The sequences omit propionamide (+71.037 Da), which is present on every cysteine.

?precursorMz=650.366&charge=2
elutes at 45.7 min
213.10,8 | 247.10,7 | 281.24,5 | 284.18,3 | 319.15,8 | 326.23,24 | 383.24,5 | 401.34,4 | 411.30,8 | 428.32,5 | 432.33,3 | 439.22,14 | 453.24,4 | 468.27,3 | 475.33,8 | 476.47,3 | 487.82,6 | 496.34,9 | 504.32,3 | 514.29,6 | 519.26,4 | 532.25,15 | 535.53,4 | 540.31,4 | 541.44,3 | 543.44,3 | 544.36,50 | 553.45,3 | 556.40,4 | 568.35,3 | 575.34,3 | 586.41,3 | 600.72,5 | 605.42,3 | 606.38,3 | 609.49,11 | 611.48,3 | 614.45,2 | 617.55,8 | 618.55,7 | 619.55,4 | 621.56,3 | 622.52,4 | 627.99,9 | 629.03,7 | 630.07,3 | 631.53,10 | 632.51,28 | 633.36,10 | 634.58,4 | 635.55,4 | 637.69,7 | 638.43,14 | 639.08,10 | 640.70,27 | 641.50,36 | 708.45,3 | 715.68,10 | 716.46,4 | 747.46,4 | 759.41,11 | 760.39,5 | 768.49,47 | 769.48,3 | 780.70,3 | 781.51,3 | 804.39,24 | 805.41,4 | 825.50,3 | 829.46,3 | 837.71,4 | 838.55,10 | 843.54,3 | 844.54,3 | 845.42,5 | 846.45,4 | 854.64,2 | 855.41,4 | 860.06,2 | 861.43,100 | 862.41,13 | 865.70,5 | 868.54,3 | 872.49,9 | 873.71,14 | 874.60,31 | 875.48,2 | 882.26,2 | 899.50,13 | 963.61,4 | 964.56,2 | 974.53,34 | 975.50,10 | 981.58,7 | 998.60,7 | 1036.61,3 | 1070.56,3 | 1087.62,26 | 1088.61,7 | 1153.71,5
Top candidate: VILIGGNNSIGDK
How sure: 99%
Molecular formula: C56H98N16O19
Calculated monoisotopic mass: 1298.7194 Da
Matched intensity: 46%
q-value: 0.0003
Protein match: Cell surface protein cwp19 (cwp19, Q183K2)
Residues: 477-489
Species: Clostridioides difficile
Observed mass: 1298.717 Da
Residues the ladder does not order: V1-I2, G11-D12
Identified fragments: 319.15 -> y3, 432.33 -> y4, 519.26 -> y5, 633.36 -> y6, 747.46 -> y7, 804.39 -> y8, 861.43 -> y9, 974.53 -> y10, 1087.62 -> y11, 544.36 -> y11++, 213.10 -> b2, 326.23 -> b3, 439.22 -> b4, 496.34 -> b5, 553.45 -> b6, 781.51 -> b8, 868.54 -> b9, 981.58 -> b10, 1153.71 -> b12, 1070.56 -> y11-NH3, 963.61 -> b10-H2O, 411.30 -> a4, 641.50 -> p-H2O++, 805.41 -> y8 isotope, 862.41 -> y9 isotope, 975.50 -> y10 isotope, 1088.61 -> y11 isotope

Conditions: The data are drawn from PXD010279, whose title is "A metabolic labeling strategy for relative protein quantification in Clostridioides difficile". Sample: Clostridioides difficile 630. Cytosolic protein from sonicated cells, 14N sample mixed 1:1 with 15N heavy standard, SDS-PAGE with 10 gel slices, in-gel trypsin digestion, iRT peptides; nanoLC C18 80 min gradient, LTQ Orbitrap Velos Pro, top-20 DDA. Recorded for this sample: strain: 630Δerm; material: cells; extract: cytosolic protein fraction; medium: brain heart infusion (BHI) complex medium; time: late exponential phase; internal standard: 15N-labelled cells grown on 15N-CDCM. The peptides come from proteins digested with trypsin. Mass spectrometer: LTQ Orbitrap Velos. Fragmentation method: CID. Fragment tolerance: 0.5 m/z.